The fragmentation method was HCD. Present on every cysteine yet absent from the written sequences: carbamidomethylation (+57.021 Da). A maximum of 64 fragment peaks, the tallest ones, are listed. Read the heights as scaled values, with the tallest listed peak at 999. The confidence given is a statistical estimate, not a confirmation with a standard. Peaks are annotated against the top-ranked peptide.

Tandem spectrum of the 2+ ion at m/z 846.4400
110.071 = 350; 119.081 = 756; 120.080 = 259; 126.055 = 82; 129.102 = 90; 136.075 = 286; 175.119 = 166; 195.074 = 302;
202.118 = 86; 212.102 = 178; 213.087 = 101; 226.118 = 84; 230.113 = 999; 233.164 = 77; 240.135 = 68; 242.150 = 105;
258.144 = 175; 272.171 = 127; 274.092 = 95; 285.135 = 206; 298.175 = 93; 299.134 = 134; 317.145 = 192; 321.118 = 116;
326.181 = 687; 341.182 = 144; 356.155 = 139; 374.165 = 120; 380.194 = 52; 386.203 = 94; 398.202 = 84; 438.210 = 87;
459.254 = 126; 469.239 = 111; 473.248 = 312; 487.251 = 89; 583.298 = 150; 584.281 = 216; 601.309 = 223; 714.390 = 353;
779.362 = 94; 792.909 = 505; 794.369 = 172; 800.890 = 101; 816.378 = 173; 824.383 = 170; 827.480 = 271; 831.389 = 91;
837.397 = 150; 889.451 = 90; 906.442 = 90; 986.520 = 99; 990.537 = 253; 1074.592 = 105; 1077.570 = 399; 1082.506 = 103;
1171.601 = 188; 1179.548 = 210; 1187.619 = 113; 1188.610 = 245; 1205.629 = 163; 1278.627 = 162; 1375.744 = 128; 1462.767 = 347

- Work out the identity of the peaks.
  - y3+, 326.18
- y4+, 473.25
- y5+, 601.31
- y6+, 714.39
- y7+, 827.48
- y8+, 990.54
- y9+, 1077.57
- y10+, 1205.63
- y12+, 1375.74
- y13+, 1462.77
- b2+, 230.11
- b3+, 317.15
- b4+, 374.17
- b5+, 487.25
- y5-NH3+, 584.28
- y10-H2O+, 1187.62
- y10-NH3+, 1188.61
- b2-H2O+, 212.10
- b2-NH3+, 213.09
- b3-H2O+, 299.13
- b4-H2O+, 356.16
- b5-H2O+, 469.24
- a2+, 202.12
- a5+, 459.25
- int(SGL-H2O), 240.14
- int(LQ), 242.15
- int(SGL), 258.14
- int(FH), 285.14
- int(QSGL), 386.20
- imm. H, 110.07
- imm. F, 120.08
- imm. Y, 136.08

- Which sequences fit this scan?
  TQSGLQSYLLQFHGL, confident, 99%